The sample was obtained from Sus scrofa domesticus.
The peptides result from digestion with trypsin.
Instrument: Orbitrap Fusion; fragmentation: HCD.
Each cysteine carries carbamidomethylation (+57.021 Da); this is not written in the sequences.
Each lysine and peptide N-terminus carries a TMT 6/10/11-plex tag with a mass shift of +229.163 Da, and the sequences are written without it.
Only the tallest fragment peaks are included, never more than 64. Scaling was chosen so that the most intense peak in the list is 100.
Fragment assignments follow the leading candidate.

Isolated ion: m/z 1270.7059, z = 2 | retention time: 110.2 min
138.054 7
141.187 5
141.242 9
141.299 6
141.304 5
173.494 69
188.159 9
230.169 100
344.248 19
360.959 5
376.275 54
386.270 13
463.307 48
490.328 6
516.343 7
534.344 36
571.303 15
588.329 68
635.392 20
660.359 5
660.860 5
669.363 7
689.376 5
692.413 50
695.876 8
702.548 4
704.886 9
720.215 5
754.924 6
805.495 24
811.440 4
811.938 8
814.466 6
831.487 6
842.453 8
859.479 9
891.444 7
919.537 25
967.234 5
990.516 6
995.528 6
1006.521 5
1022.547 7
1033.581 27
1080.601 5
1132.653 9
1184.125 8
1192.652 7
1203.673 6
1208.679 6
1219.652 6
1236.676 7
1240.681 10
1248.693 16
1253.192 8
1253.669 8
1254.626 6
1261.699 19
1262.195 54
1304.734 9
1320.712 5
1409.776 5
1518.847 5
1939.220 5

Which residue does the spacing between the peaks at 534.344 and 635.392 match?
Peak-to-peak difference 101.048; matches threonine (T), residue mass 101.048.

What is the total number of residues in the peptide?
20 amino acid residues.

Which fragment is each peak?
cleaved tag 230.169; y_1 376.275; b_1 386.270; y_2 463.307; y_3 534.344; b_3-NH3 571.303; b_3 588.329; y_4 635.392; b_10-H2O²⁺ 660.359; b_10-H2O²⁺ 13C 660.860; b_10²⁺ 669.363; b_4 689.376; y_5 692.413; b_11-H2O²⁺ 695.876; b_11²⁺ 704.886; y_6 805.495; b_13²⁺ 811.440; b_13²⁺ 13C 811.938; a_6 831.487; b_6-NH3 842.453; b_6 859.479; y_7 919.537; b_17-NH3²⁺ 995.528; b_7 1022.547; y_8 1033.581; y_9 1132.653; a_9 1208.679; b_9-NH3 1219.652; b_9 1236.676; p-H2O²⁺ 1261.699; p-NH3²⁺ 1262.195; y_11 1304.734

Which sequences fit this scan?
RSDTGLYTITAVNNLGTASK [99%]

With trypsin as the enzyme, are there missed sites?
Yes; the enzyme missed 1, after R1.